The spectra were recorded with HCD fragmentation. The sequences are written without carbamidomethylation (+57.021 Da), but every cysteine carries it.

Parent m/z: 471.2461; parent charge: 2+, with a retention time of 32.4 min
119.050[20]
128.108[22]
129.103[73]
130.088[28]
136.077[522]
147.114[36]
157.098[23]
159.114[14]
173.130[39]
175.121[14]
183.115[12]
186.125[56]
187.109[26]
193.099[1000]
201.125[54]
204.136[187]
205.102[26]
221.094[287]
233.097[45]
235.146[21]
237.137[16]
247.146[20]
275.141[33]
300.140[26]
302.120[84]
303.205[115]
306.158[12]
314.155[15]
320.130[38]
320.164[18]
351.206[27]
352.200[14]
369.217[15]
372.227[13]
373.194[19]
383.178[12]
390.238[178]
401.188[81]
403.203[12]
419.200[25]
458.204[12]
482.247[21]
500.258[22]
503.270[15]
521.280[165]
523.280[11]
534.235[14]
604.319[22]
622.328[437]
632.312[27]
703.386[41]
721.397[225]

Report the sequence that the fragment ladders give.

Precursor at m/z 471.2461 and 2+, hence neutral mass 940.478 Da.

y ions read from the C-terminal end; the starting point is water plus a proton (19.018):
y1 147.114: +128.096 = K
y2 204.136: +57.022 = G
y3 303.205: +99.069 = V
y4 390.238: +87.033 = S
y5 521.280: +131.042 = M
y6 622.328: +101.048 = T
y7 721.397: +99.069 = V
Beyond the last y ion, up to the whole peptide (MH+): 220.09 = tentatively G + Y, order unknown

Here is the b series, read from the N-terminus and starting from a proton (1.007):
b2 221.094: +220.087 = tentatively G + Y, order unknown
b3 320.164: +99.070 = V

Partial sequence: [220.087 Da]VTMSVGK.

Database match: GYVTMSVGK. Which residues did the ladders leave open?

Gap 220.087 -> GY (220.085)
Its calculated mass is 940.469 Da, and the precursor gives 940.478.

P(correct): 99%
Ions assigned: 147.114 [y(1)]; 204.136 [y(2)]; 303.205 [y(3)]; 390.238 [y(4)]; 521.280 [y(5)]; 622.328 [y(6)]; 721.397 [y(7)]; 221.094 [b(2)]; 320.164 [b(3)]; 129.103 [y(1)-H2O]; 130.088 [y(1)-NH3]; 186.125 [y(2)-H2O]; 187.109 [y(2)-NH3]; 372.227 [y(4)-H2O]; 503.270 [y(5)-H2O]; 604.319 [y(6)-H2O]; 703.386 [y(7)-H2O]; 352.200 [y(7)-H2O 2+]; 403.203 [b(4)-H2O]; 193.099 [a(2)]; 157.098 [internal VG]; 173.130 [internal VT-CO]; 183.115 [internal VT-H2O]; 201.125 [internal VT]; 205.102 [internal TM-CO]; 233.097 [internal TM]; 302.120 [internal TMS-H2O]; 320.130 [internal TMS]; 419.200 [internal VTMS]; 136.077 [Y immonium]